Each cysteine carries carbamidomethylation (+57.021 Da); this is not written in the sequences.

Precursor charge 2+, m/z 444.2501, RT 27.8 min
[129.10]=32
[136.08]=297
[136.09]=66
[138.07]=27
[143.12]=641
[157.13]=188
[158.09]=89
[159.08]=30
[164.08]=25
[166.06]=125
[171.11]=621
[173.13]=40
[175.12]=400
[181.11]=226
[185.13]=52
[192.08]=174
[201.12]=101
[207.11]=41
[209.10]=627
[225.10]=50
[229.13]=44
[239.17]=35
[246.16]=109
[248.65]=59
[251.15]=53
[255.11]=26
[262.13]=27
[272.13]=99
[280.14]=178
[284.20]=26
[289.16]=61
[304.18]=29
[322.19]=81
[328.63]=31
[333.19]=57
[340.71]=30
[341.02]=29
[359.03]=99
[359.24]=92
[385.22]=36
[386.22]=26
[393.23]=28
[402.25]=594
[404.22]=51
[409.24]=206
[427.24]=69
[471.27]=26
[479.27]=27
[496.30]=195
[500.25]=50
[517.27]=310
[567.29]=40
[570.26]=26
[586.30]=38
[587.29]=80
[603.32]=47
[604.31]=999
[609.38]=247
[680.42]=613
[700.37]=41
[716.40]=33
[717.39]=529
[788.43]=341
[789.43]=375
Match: VAISN(deam)LNR [firm, 99%]
PTMs: deamidation on N5
Monoisotopic mass: 886.4872 Da
Bond coverage: 7 of 7
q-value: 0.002
Protein match: Propionyl CoA carboxylase beta subunit (lpg1827, Q5ZUH1)
Residues: 261-268
Neutral mass: 886.486 Da
Order taken from the database: none
Matched peaks: a2 143.12, int. AI-28 157.13, y1-17 158.09, b2 171.11, int. IS-28 173.13, y1 175.12, int. AI 185.13, int. IS 201.12, y2-17 272.13, b3 284.20, y2 289.16, y3-17 385.22, y3 402.25, y4-17 500.25, y4 517.27, y5 604.31, y6 717.39, y7 788.43

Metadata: Species in the dataset: Legionella pneumophila subsp. pneumophila and Legionella pneumophila subsp. pneumophila str. Philadelphia 1. The sample: strain: Philadelphia 1 (ATCC 33152); extract: StrepXT affinity purification, SDS-PAGE gel band. The proteins were cleaved with trypsin. Acquired on Orbitrap Exploris 240.